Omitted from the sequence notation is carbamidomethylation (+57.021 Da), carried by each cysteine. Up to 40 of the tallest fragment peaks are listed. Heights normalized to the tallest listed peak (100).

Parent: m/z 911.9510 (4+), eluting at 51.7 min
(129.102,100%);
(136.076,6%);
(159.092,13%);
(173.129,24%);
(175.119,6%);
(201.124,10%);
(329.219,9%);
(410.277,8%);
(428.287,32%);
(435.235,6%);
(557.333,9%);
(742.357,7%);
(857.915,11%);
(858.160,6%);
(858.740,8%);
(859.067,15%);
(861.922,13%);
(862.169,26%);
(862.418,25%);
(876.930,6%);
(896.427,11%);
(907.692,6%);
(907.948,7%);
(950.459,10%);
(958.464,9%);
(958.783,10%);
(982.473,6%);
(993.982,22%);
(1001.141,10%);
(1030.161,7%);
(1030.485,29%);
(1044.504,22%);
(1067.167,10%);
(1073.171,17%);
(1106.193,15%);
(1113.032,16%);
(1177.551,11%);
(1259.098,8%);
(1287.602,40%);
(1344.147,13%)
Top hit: SLKVESGAWIGYEHTSFCGQQFILERGEYPR, secure, 99%
PTMs: only the fixed ones; Mass error: +6.3 ppm; Explained intensity: 72%; Backbone bonds with an ion: 17 of 30; Taxon: Homo sapiens; Observed mass: 3643.775 Da; Stretches of unproven order: S1-L2, G7-A8, C18-E28, Y29-P30
Ions assigned: imm(Y) = 136.076, imm(W) = 159.092, a2 = 173.129, y1 = 175.119, b2 = 201.124, b3 = 329.219, b4-H2O = 410.277, b4 = 428.287, y3 = 435.235, b5 = 557.333, y18+++ = 742.357, y21+++ = 858.740, y21+++ isotope = 859.067, y29++++ = 861.922, y29++++ isotope = 862.169, y29++++ 2nd isotope = 862.418, y14++ = 876.930, y22+++ = 896.427, p-NH3++++ = 907.692, p-NH3++++ isotope = 907.948, y15++ = 950.459, y23+++ = 958.464, y16++ = 993.982, y25+++ = 1001.141, y26+++ = 1030.161, y17++ = 1044.504, y27+++ = 1073.171, y28+++ = 1106.193, y18++ = 1113.032, y19++ = 1177.551, y20++ = 1259.098, y21++ = 1287.602, y22++ = 1344.147

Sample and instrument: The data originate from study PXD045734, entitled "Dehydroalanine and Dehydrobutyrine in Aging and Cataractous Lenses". Taxon: Homo sapiens. Experimental condition: material: lens fiber cells; extract: urea-insoluble fraction; lens region: cortex. The proteins underwent trypsin digestion. Fragment spectra were generated by HCD and measured on Q Exactive.